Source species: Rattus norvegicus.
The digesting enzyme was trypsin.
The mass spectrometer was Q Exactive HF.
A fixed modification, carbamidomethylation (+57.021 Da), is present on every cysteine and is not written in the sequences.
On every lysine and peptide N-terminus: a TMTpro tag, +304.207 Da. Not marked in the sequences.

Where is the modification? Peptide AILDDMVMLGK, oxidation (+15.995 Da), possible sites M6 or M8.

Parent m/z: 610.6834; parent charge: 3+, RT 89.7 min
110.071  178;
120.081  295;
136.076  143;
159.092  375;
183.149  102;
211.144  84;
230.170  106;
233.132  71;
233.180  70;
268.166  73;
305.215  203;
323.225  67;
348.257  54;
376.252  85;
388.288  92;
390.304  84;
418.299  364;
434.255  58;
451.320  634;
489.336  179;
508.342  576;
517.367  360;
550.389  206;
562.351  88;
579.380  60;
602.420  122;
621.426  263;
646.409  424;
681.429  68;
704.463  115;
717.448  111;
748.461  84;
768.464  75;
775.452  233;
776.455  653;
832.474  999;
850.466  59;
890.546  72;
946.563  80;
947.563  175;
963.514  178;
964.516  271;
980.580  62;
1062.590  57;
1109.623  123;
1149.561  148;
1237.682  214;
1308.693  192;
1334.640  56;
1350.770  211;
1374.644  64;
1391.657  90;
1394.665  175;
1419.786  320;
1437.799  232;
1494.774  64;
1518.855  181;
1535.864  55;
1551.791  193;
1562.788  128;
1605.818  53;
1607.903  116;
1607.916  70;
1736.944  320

There is a fit between y_4 at 768.464, b_6 at 963.514 and b_7 at 1062.590 and M8, and none between y_4 at 768.464, b_6 at 963.514 and b_7 at 1062.590 and M6. The modification lies on M8, hence AILDDMVM[+15.9949]LGK.

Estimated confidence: 0.99
Peaks accounted for:
whole tag 305.22
a_1 348.26
b_1 376.25
y_1 451.32
b_2 489.34
y_2 508.34
b_3 602.42
y_3 621.43
y_4-CH4SO 704.46
b_4 717.45
y_4 768.46
b_5 832.47
b_6 963.51
b_7 1062.59